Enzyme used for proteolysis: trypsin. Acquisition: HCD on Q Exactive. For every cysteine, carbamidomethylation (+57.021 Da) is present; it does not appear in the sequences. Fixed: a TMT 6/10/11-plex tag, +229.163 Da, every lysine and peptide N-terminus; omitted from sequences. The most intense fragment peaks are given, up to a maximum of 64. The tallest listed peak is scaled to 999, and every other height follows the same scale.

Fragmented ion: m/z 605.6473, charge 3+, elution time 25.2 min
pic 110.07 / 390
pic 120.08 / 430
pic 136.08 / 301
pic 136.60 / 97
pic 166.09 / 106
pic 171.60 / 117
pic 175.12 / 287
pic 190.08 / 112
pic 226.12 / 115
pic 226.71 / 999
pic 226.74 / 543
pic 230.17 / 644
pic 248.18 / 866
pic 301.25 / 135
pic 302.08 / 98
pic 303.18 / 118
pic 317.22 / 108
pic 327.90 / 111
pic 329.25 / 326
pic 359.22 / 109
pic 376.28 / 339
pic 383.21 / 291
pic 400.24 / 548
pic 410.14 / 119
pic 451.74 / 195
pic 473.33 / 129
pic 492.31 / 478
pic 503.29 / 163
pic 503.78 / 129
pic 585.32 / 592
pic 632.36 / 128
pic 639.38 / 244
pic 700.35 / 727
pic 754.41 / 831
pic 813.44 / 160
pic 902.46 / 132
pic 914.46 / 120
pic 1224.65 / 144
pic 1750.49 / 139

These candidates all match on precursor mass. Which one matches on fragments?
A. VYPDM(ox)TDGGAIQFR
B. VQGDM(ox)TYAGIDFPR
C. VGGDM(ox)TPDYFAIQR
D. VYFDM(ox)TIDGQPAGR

Pick D, VYFDM(ox)TIDGQPAGR.

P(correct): 0.99
Annotation: 754.41 b4 | 700.35 y7 | 230.17 whole tag | 585.32 y6 | 400.24 y4 | 492.31 b2 | 120.08 imm(F) | 329.25 b1 | 136.08 imm(Y) | 383.21 y4-NH3 | 175.12 y1 | 639.38 b3 | 813.44 y8 | 301.25 a1 | 410.14 internal FDM(ox) | 303.18 y3 | 226.12 internal QP